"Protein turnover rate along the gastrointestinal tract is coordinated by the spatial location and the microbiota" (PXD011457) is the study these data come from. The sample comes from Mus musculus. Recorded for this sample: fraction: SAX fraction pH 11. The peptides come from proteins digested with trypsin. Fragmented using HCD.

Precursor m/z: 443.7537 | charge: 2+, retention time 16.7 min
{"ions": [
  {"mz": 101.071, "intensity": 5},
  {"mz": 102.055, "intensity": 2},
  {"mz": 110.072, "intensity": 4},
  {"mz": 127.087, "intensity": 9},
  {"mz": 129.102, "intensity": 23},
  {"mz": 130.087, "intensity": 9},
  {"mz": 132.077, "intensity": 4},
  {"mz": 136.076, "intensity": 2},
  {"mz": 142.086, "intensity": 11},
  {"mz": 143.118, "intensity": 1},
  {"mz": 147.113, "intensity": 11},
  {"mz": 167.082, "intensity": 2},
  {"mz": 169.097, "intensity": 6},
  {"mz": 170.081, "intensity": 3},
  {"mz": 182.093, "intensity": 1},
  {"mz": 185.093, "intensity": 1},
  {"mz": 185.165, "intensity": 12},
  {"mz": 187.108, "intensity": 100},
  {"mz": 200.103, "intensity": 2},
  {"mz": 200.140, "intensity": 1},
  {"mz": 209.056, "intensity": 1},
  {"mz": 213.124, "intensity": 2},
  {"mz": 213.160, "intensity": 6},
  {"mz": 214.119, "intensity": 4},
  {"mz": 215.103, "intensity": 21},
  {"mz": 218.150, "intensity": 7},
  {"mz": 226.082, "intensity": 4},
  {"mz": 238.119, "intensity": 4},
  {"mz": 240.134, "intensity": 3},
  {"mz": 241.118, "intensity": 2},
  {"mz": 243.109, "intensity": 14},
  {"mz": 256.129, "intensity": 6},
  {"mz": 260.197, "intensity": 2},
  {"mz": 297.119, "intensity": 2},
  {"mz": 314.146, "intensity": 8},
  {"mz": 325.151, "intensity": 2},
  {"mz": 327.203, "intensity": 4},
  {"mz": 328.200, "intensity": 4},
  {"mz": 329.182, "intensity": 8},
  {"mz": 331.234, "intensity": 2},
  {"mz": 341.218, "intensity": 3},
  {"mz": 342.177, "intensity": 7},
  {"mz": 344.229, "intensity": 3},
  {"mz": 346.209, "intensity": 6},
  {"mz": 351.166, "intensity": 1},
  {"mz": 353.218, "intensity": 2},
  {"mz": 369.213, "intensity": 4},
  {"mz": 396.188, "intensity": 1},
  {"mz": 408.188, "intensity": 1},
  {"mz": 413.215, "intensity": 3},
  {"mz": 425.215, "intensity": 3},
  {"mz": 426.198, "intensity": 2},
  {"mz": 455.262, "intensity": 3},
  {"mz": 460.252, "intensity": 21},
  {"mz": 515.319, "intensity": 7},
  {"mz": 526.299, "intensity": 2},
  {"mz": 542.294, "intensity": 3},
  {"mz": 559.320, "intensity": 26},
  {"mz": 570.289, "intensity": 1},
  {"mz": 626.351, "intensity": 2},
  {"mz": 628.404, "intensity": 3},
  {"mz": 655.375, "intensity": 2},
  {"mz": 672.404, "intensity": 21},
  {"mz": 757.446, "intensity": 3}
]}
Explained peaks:
ion	m/z
y1	147.113
y2	218.150
y3	346.209
y4	460.252
y5	559.320
y6	672.404
b2	215.103
y1-H2O	129.102
y1-NH3	130.087
y2-H2O	200.140
y3-H2O	328.200
y3-NH3	329.182
y5-NH3	542.294
y6-NH3	655.375
a2	187.108
int VI-CO	185.165
int QA	200.103
int VI	213.160
int VN	214.119
int NQ	243.109
int NQA	314.146
int IVN	327.203
int VNQ	342.177
int VNQA	413.215
int IVNQ	455.262
immonium Q	101.071
ID: DVIVNQAK (high, 99%)
Mass error: +1.0 ppm
Matched intensity: 74%
Bond coverage: 6 of 7
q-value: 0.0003
Protein match: Echinoderm microtubule-associated protein-like 4 (Eml4, Q3UMY5)
Organism: Mus musculus
Stretches of unproven order: D1-V2